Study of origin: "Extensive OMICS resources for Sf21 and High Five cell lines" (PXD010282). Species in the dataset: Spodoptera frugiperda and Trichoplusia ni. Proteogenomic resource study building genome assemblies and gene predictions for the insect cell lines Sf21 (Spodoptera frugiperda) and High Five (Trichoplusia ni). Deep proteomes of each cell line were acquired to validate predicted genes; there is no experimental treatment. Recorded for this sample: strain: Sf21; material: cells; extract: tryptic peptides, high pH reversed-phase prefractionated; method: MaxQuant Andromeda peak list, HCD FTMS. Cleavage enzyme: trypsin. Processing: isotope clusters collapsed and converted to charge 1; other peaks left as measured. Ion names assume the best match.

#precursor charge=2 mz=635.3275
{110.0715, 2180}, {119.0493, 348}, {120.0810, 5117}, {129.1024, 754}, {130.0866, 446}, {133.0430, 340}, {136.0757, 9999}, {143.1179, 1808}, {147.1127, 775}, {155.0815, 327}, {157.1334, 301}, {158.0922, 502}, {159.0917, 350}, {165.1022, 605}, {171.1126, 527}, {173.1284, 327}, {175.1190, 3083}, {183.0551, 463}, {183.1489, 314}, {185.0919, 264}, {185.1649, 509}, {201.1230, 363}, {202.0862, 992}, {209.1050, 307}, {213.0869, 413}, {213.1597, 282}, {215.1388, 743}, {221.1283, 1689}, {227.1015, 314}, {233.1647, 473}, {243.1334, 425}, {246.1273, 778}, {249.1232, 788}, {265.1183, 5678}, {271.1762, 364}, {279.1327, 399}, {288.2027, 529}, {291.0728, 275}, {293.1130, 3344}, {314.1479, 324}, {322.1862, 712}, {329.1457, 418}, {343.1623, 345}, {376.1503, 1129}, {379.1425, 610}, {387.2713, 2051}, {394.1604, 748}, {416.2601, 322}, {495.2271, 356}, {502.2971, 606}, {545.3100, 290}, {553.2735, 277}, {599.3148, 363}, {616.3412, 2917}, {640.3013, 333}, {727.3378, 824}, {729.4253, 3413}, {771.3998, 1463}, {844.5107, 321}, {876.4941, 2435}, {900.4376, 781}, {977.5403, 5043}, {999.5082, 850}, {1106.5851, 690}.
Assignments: {"imm(Y)": 136.0757, "a2": 265.1183, "imm(F)": 120.0810, "y8": 977.5403, "y6": 729.4253, "b2": 293.1130, "y1": 175.1190, "y5": 616.3412, "y7": 876.4941, "y3": 387.2713, "int TF-CO": 221.1283, "b3-H2O": 376.1503, "int TF": 249.1232, "b3": 394.1604, "y9": 1106.5851, "y4": 502.2971, "y2": 288.2027, "int VL-CO": 185.1649, "y1-NH3": 158.0922, "int NDV": 329.1457, "y2-NH3": 271.1762, "y5-NH3": 599.3148, "int IND": 343.1623, "int VL": 213.1597}
Proposed peptide: YETFINDVLR
Confidence: 0.99
Alternatives: none found
Mass error: +0.3 ppm
Explained intensity: 69%
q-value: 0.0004